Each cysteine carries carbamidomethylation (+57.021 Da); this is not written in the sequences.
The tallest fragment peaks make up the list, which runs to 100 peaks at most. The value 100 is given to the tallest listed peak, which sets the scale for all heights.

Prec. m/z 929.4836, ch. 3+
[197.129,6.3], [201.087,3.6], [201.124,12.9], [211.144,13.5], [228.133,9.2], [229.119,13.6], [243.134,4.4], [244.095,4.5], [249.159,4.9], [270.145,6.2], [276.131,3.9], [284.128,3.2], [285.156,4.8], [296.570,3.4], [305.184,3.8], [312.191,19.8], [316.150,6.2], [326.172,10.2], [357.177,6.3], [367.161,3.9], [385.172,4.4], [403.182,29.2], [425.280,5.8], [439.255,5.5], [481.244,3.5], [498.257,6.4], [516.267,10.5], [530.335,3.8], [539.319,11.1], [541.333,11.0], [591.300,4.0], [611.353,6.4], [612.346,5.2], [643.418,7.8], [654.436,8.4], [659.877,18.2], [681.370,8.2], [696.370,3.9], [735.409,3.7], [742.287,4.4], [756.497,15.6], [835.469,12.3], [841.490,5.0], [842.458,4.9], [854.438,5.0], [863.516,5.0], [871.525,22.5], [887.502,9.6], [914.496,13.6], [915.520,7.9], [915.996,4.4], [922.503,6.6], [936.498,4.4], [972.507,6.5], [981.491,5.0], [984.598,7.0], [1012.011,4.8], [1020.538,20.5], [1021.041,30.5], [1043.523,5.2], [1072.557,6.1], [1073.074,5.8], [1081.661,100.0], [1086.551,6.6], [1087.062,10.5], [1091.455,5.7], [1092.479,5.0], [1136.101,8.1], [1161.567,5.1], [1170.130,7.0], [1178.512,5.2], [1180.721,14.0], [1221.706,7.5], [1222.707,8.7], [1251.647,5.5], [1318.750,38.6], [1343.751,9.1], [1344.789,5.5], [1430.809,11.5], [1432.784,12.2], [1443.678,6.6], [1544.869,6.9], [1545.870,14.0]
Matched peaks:
530.335  y4
643.418  y5 +I
756.497  y6 +L
871.525  y7 +D
984.598  y8 +I
1081.661  y9 +P
541.333  y9++
1180.721  y10 +V
1430.809  y12 +SY
1545.870  y13 +N[Deamidated]
1086.551  y18++
1136.101  y19++ +V
403.182  b4
516.267  b5 +I
270.145  b3-H2O
385.172  b4-H2O
498.257  b5-H2O
316.150  internal SID
326.172  internal PID
439.255  internal PIDL
1087.062  y18++ isotope
Leading candidate: SSIDIVSLECHN[Deamidated]SYVPIDLIELIR, probability 80%

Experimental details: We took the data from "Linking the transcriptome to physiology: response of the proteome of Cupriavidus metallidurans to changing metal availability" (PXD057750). In terms of species, the sample is from Cupriavidus metallidurans CH34. Conditions of this sample: medium: Tris-buffered mineral salt medium with sodium gluconate. Protease: trypsin. For these measurements the instrument was Orbitrap Exploris 480 and fragmentation was done by HCD.